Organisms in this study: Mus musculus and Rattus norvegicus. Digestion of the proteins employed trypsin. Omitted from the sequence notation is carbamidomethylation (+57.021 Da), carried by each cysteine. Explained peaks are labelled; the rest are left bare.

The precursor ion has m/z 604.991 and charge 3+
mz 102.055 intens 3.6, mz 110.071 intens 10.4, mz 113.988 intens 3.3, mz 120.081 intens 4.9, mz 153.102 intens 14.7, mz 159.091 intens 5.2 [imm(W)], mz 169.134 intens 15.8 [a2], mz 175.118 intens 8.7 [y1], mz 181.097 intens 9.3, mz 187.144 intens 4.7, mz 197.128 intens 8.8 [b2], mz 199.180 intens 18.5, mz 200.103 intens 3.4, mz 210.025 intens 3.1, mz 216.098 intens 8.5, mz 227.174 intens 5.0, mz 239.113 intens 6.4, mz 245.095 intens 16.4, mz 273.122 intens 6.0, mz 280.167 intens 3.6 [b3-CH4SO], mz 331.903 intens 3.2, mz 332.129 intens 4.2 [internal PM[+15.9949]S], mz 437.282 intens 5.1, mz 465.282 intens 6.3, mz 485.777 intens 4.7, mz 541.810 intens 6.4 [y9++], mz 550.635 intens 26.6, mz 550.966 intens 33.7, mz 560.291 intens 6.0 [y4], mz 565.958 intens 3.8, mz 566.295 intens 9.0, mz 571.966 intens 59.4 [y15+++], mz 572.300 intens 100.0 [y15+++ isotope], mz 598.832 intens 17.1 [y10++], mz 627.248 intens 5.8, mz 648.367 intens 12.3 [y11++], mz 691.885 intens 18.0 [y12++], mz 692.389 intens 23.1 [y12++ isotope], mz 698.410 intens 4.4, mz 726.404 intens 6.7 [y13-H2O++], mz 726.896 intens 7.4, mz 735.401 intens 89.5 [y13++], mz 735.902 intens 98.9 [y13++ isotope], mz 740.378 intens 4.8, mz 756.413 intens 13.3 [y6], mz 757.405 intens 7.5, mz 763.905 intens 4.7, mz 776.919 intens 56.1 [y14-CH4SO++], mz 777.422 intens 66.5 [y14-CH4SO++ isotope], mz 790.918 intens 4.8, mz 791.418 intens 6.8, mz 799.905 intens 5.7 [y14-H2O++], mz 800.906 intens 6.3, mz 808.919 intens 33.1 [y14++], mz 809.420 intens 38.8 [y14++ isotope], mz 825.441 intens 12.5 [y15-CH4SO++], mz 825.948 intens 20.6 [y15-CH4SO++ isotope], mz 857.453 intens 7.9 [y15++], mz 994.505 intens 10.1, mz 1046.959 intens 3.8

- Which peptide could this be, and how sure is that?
  VPM[+15.9949]SSVNLGRPVQAWR
Chance of being right: 0.99